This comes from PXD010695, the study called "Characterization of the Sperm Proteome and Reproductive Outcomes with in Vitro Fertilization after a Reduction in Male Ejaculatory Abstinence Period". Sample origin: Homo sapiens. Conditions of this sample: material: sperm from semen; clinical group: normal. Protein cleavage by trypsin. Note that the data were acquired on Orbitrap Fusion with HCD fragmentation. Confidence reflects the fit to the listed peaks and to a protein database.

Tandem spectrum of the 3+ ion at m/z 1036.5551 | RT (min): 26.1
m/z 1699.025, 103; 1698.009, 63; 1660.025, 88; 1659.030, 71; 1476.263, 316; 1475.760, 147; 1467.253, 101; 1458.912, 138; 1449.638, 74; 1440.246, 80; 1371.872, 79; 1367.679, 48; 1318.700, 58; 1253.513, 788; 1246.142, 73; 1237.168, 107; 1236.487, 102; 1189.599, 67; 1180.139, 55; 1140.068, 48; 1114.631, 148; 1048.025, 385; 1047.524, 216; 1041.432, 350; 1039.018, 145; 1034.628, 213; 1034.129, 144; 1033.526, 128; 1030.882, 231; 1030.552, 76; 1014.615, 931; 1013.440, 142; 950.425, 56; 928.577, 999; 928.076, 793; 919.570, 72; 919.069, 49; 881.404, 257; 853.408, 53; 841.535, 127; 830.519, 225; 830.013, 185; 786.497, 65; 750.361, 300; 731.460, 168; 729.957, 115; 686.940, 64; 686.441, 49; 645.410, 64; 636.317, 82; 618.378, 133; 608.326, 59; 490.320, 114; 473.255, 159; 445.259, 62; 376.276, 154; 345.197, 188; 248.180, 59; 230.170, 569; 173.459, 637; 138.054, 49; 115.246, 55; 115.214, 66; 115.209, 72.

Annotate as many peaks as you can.
tag ion: 230.170
b1: 345.197
y1: 376.276
a2: 445.259
b2: 473.255
y2: 490.320
a3: 608.326
y3: 618.378
b3: 636.317
SLSK[TMT6plex] internal: 645.410
y8^2: 686.441
y8^2 M+1: 686.940
y9^2: 729.957
y4: 731.460
b4: 750.361
y10^2: 786.497
y11^2: 830.013
y11^2 M+1: 830.519
PVSLSK[TMT6plex] internal: 841.535
a5: 853.408
b5: 881.404
y13-18^2: 919.069
y13-17^2: 919.570
y13^2: 928.076
y13^2 M+1: 928.577
a6: 1013.440
y7: 1014.615
precursor-18^3: 1030.552
precursor-17^3: 1030.882
b14-17^2: 1039.018
b6: 1041.432
b14^2: 1047.524
b14^2 M+1: 1048.025
b8-17: 1236.487
b8: 1253.513
y8: 1371.872
b10: 1449.638
y9: 1458.912
y11: 1659.030
y11 M+1: 1660.025

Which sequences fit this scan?
[TMT6plex]-DQYNMC[Carbamidomethyl]PDPVSLSK[TMT6plex]PSVLQNK[TMT6plex] [99%]

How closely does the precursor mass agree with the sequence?
The mass error is +1.1 ppm, as the calculated m/z is 1036.5539.